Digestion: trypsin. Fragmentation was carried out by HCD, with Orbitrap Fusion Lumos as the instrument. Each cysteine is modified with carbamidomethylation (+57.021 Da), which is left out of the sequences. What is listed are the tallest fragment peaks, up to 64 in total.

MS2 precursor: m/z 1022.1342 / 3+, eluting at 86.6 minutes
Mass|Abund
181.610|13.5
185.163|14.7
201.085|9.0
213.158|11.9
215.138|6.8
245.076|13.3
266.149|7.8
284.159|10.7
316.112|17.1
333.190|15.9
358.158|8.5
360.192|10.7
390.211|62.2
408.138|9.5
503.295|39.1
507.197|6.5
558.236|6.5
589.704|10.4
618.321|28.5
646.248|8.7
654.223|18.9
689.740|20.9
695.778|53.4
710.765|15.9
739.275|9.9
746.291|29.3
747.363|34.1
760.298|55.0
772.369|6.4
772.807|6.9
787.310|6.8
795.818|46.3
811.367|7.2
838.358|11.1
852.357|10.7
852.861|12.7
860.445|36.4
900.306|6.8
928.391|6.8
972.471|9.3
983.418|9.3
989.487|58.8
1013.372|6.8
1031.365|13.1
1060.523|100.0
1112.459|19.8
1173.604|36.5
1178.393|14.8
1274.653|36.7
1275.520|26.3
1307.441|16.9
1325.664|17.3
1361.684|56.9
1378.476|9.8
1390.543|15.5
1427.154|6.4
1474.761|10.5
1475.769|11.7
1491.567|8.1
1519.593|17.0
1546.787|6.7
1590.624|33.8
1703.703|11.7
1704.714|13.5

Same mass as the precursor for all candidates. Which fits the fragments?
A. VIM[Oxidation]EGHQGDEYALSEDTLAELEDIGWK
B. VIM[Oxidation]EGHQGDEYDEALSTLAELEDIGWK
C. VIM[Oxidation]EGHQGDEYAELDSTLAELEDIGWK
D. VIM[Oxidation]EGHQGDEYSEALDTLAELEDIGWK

B; VIM[Oxidation]EGHQGDEYDEALSTLAELEDIGWK. A count of matched b and y ions gives 17 for A, 26 for B, 19 for C and 17 for D.

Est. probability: 0.99
Assigned peaks: y2 333.19 | y3 390.21 | y4 503.30 | y5 618.32 | y6 747.36 | y7 860.45 | y8 989.49 | y9 1060.52 | y10 1173.60 | y11 1274.65 | y12 1361.68 | y13 1474.76 | b2 213.16 | b3 360.19 | b7 811.37 | b9 983.42 | b10 1112.46 | b11 1275.52 | b12 1390.54 | b12 2+ 695.78 | b13 1519.59 | b13 2+ 760.30 | b14 1590.62 | b14 2+ 795.82 | b15 1703.70 | b15 2+ 852.36 | b14-NH3 2+ 787.31 | a2 185.16 | internal EA 201.09 | internal TL 215.14 | internal DE 245.08 | internal DEA 316.11 | internal LED 358.16 | internal DEY 408.14 | b15 2+ iso1 852.86 | y13 iso1 1475.77 | b15 iso1 1704.71